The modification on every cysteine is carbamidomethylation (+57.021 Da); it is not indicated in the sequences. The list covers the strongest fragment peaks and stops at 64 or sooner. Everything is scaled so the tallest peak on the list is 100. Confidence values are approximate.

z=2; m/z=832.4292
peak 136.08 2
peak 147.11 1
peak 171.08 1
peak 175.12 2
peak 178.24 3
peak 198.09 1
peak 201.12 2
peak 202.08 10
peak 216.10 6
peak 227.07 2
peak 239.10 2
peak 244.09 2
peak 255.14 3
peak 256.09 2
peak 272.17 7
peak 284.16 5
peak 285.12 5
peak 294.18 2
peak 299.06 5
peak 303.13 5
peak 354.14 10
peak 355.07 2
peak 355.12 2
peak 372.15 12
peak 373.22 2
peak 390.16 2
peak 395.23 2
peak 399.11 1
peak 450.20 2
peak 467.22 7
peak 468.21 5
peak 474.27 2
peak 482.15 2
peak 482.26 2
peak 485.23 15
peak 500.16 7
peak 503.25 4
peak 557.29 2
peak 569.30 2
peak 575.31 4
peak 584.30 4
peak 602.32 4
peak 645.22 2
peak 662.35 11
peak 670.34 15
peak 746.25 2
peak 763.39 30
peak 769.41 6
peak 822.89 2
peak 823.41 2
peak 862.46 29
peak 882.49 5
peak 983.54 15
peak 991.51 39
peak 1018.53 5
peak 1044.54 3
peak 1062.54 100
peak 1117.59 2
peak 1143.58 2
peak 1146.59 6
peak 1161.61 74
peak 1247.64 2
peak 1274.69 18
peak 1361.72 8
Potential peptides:
* SNTSLVAEVTSTTTPR (0.99)
Formula: C68H118N20O28
Calculated monoisotopic mass: 1662.8424 Da
Bonds covered: 14 of 15
Precursor neutral mass: 1662.844 Da
Residues the ladder does not order: S1-N2
Peak annotations: 175.12 y1; 198.09 internal-NT-H2O; 201.12 internal-SL; 202.08 b2; 216.10 internal-NT; 255.14 y2-NH3; 272.17 y2; 285.12 b3-H2O; 303.13 b3; 372.15 b4-H2O; 373.22 y3; 390.16 b4; 474.27 y4; 485.23 b5-H2O; 503.25 b5; 575.31 y5; 584.30 b6-H2O; 602.32 b6; 662.35 y6; 763.39 y7; 823.41 p-H2O^2; 862.46 y8; 991.51 y9; 1044.54 y10-H2O; 1062.54 y10; 1161.61 y11; 1274.69 y12; 1361.72 y13

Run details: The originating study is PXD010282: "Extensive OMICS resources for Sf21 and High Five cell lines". Species listed for the study: Spodoptera frugiperda and Trichoplusia ni. The sample: strain: High Five; material: cells; extract: tryptic peptides, high pH reversed-phase prefractionated; method: MaxQuant Andromeda peak list, HCD FTMS. Digestion of the proteins employed trypsin. The peak lists were processed by MaxQuant, which moves fragments of known charge to their 1+ m/z.